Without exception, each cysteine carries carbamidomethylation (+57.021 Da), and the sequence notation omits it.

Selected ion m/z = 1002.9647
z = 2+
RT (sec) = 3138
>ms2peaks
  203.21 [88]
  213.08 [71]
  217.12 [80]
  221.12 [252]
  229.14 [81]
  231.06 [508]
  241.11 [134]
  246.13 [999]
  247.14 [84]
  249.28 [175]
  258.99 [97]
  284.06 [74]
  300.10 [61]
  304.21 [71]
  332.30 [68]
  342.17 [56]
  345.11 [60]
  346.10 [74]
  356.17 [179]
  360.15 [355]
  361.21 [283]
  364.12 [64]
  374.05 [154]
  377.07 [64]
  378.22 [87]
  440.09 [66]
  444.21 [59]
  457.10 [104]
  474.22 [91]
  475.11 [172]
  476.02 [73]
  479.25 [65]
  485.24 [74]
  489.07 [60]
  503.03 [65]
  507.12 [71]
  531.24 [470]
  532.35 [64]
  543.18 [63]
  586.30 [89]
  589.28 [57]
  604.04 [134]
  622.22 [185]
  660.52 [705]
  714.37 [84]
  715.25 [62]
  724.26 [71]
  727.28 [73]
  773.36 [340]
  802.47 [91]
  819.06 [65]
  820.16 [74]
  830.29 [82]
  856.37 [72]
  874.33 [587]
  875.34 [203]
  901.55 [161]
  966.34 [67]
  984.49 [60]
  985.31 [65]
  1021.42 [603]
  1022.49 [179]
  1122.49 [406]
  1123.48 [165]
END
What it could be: {"FTEEDFNTFTIEGLDAR": "99%"}
PTMs: none
From protein: UPF0637 protein YktB (yktB, Q45498)
Residues: 6-22
Species: Bacillus subtilis
Measured neutral mass: 2003.915 Da
Stretches of unproven order: F1-T2, F6-N7, I11-E12, L14-D15, A16-R17
Interpreted peaks:
221.12,a2
229.14,y2-NH3
231.06,b2-H2O
246.13,y2
249.28,b2
360.15,b3-H2O
378.22,b3
474.22,y4
479.25,a4
489.07,b4-H2O
507.12,b4
531.24,y5
532.35,y5 13C
604.04,b5-H2O
622.22,b5
773.36,y7
856.37,y8-H2O
874.33,y8
875.34,y8 13C
966.34,b8-H2O
984.49,b8
1021.42,y9
1022.49,y9 13C
1122.49,y10
1123.48,y10 13C

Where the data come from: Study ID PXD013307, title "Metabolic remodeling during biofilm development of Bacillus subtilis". In terms of species, the sample is from Bacillus subtilis subsp. subtilis NCIB 3610 = ATCC 6051 = DSM 10. Sample details: strain: NCIB 3610; material: pellicle biofilm cells; time: 28 h. Protein cleavage by trypsin. Fragmentation type: HCD. Fragment tolerance: 0.5 m/z.